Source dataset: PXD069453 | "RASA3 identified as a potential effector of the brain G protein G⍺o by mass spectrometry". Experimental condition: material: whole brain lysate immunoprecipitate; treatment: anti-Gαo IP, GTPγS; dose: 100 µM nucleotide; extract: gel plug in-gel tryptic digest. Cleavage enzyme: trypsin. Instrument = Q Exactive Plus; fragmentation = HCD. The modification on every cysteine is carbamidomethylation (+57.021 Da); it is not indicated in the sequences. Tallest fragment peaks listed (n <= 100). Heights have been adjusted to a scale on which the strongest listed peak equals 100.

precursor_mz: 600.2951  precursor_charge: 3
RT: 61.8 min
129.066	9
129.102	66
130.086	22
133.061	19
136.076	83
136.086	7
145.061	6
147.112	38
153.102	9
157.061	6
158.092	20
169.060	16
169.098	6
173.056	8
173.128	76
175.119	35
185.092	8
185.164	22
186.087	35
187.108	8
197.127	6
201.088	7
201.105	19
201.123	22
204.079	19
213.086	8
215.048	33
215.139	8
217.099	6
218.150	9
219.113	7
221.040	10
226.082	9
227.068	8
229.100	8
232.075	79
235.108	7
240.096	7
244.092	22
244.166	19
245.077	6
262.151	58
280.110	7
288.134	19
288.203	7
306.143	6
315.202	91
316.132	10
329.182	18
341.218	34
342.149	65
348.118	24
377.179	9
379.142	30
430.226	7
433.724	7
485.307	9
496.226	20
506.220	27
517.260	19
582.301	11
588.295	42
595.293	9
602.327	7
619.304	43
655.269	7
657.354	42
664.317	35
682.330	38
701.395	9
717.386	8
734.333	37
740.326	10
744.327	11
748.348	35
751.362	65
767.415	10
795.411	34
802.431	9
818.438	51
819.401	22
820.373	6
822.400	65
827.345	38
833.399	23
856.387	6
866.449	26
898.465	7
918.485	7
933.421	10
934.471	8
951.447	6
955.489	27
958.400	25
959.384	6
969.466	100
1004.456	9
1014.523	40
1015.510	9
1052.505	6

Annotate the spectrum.
175.119 is y(1) | 262.151 is y(2) | 377.179 is y(3) | 506.220 is y(4) | 619.304 is y(5) | 748.348 is y(6) | 933.421 is y(8) | 1004.456 is y(9) | 496.226 is b(4) | 595.293 is b(5) | 682.330 is b(6) | 795.411 is b(7) | 866.449 is b(8) | 433.724 is b(8)++ | 158.092 is y(1)-NH3 | 664.317 is b(6)-H2O | 517.260 is b(10)-H2O++ | 767.415 is a(7)

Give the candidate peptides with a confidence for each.
RHSDVSLANAELEDSR
Conf.: high, 99%
Likely interfering peptide: ACFAYASDPAK [z=2] - 147.112 is y(1) | 218.150 is y(2) | 232.075 is b(2) | 315.202 is y(3) | 379.142 is b(3) | 430.226 is y(4) | 588.295 is y(6) | 751.362 is y(7) | 822.400 is y(8) | 969.466 is y(9)